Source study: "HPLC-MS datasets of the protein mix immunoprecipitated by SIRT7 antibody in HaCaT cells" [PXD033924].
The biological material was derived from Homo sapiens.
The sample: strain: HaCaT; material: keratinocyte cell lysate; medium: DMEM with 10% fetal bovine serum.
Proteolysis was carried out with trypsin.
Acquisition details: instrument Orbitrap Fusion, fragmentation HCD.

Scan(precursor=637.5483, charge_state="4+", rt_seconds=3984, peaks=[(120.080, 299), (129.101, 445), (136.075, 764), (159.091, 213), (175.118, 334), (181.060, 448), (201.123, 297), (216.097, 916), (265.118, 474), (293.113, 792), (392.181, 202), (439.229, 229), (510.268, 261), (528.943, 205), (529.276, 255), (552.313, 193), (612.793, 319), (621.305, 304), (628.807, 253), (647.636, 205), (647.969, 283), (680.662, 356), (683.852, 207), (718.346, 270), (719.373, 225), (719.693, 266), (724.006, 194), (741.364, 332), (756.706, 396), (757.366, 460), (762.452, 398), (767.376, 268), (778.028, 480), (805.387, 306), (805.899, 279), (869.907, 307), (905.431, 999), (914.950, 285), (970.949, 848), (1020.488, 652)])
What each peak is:
- immonium F, 120.080
- immonium Y, 136.075
- immonium W, 159.091
- y1, 175.118
- b2, 216.097
- int YE-CO, 265.118
- int YE, 293.113
- int YEV, 392.181
- y4, 510.268
- y16+++, 647.636
- y16+++ 13C, 647.969
- y17+++, 680.662
- y11++, 683.852
- y12++, 741.364
- y6, 767.376
- y19+++, 778.028
- y13++, 805.387
- y14++, 869.907
- y15++, 905.431
- y16++, 970.949
- y17++, 1020.488
Peptide candidates:
1. SQYEVMAEQN(deam)RKDAEAWFTSR, 95%
Error: +5.7 ppm; Backbone bonds with an ion: 11 of 20; Protein match: Keratin, type I cytoskeletal 19 (KRT19, P08727); Residues: 254-274; Measured neutral mass: 2546.164 Da; Residues the ladder does not order: S1-Q2, Y3-E4, R11-E15, A16-W17, F18-S20